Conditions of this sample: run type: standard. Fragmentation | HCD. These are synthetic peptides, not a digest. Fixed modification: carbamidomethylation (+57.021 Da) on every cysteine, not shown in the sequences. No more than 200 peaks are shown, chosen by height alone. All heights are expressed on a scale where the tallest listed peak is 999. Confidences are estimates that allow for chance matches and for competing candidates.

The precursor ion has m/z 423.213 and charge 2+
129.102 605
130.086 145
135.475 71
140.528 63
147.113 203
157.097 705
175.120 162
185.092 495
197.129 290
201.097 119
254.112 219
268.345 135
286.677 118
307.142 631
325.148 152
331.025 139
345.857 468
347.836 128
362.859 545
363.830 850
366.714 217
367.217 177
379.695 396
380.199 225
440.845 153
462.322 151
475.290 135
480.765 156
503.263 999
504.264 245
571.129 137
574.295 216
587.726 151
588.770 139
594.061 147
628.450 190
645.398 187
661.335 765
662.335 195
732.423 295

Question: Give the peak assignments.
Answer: 147.11 y1, 307.14 y2, 503.26 y4, 574.30 y5, 661.34 y6, 379.70 y7++, 185.09 b2, 129.10 y1-H2O, 130.09 y1-NH3, 254.11 b3-H2O, 325.15 b4-H2O, 157.10 a2, 197.13 int PV, 380.20 y7++ isotope, 504.26 y4 isotope, 662.34 y6 isotope

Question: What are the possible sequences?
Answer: {"SPSAPVCK": 0.99}

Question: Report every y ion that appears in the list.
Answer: y1, y2, y4, y5, y6 and y7.